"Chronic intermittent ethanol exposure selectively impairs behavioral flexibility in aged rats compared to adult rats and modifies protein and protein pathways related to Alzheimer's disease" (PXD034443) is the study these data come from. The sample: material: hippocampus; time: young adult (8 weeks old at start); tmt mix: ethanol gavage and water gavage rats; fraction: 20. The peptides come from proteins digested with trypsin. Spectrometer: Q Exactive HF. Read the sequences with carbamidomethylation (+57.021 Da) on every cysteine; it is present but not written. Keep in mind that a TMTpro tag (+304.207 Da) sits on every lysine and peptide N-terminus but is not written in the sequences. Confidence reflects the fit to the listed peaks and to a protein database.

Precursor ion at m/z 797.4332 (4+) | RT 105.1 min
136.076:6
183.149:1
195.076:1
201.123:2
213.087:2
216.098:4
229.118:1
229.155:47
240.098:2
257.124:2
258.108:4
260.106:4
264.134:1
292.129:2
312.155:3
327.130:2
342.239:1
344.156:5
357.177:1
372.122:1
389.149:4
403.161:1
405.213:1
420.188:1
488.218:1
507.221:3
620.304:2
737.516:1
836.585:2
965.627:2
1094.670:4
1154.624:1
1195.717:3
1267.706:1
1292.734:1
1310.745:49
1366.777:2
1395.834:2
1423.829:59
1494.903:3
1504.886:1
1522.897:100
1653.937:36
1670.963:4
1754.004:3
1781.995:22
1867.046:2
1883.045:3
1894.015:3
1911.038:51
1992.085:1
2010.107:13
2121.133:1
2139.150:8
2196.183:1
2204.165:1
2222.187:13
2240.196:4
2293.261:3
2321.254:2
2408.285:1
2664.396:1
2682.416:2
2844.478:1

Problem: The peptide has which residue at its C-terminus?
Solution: Leucine or isoleucine, L/I.

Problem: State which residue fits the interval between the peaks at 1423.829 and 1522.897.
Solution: The gap comes to 99.068. The residue that fits is valine (V), residue mass 99.068.

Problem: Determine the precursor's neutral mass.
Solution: From (m/z − 1.00728) × 4 we get 3185.704 Da.

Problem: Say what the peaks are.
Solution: 136.076 (imm(Y)) | 201.123 (internal-TV) | 216.098 (internal-SQ) | 229.118 (internal-VE) | 229.155 (y2) | 240.098 (internal-QE-H2O) | 257.124 (internal-QQ) | 258.108 (internal-QE) | 260.106 (internal-MQ) | 264.134 (internal-QY-CO) | 292.129 (internal-QY) | 342.239 (y3) | 344.156 (internal-SQQ) | 357.177 (internal-QEV) | 389.149 (internal-MQE) | 405.213 (internal-QYL) | 420.188 (internal-QQY) | 488.218 (internal-VMQE) | 507.221 (internal-SQQY) | 737.516 (b1) | 836.585 (b2) | 965.627 (b3) | 1094.670 (b4) | 1195.717 (b5) | 1292.734 (b6-H2O) | 1310.745 (b6) | 1395.834 (a7) | 1423.829 (b7) | 1494.903 (a8) | 1504.886 (b8-H2O) | 1522.897 (b8) | 1653.937 (b9) | 1754.004 (a10) | 1781.995 (b10) | 1883.045 (a11) | 1894.015 (b11-NH3) | 1911.038 (b11) | 1992.085 (b12-H2O) | 2010.107 (b12) | 2121.133 (b13-H2O) | 2139.150 (b13) | 2222.187 (b14-H2O) | 2240.196 (b14) | 2321.254 (b15-H2O) | 2408.285 (b16-H2O) | 2664.396 (b18-H2O) | 2682.416 (b18)

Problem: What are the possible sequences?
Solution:
  KVEETDIVMQEVETVSQQYLPL - 99%

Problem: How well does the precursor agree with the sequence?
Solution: Error +0.3 ppm vs. calculated m/z 797.4329.

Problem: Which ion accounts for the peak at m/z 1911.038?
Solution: m/z: 1911.038 | Ion: b11 | Description: the first 11 residues (KVEETDIVMQE), charge 1+

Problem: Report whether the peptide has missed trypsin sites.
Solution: Number missed: 1, directly after K1.

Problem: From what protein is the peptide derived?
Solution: Cytoplasmic dynein 1 heavy chain 1 (Dync1h1, P38650), residues 3781 to 3802 (not unique: other genes encoding it, 1).